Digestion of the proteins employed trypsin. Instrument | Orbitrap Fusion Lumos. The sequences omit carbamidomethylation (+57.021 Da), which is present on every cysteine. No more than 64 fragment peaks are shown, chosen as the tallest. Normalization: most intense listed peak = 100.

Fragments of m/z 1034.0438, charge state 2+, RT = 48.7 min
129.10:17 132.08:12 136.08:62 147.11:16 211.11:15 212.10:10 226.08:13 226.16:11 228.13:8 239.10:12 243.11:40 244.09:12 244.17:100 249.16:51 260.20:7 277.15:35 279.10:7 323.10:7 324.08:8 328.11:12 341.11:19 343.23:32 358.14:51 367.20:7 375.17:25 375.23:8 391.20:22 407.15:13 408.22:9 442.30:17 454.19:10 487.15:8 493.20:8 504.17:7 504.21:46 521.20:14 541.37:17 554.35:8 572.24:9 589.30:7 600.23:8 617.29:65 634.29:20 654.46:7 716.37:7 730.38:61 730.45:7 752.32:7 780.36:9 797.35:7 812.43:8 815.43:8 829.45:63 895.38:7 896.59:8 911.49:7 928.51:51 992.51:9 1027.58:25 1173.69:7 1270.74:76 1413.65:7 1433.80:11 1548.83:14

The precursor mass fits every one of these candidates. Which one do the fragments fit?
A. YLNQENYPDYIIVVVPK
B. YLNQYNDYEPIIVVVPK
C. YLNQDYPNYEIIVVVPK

C = YLNQDYPNYEIIVVVPK. Matches among the b and y ions: 10 for A, 10 for B and 16 for C.

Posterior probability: 0.99
Labelled peaks: {"y1-H2O+": 129.10, "Imm-Y": 136.08, "y1+": 147.11, "y2-H2O+": 226.16, "y2+": 244.17, "a2+": 249.16, "b2+": 277.15, "y3+": 343.23, "int(NQD)": 358.14, "int(YPN)": 375.17, "b3+": 391.20, "int(QDY)": 407.15, "y4+": 442.30, "int(QDYP)": 504.21, "int(NQDY)": 521.20, "y5+": 541.37, "int(PNYEI)": 617.29, "b5+": 634.29, "y6+": 654.46, "int(PNYEII)": 730.38, "b6+": 797.35, "y8+": 896.59, "y10+": 1173.69, "y11+": 1270.74, "b11+": 1413.65, "y12+": 1433.80, "y13+": 1548.83}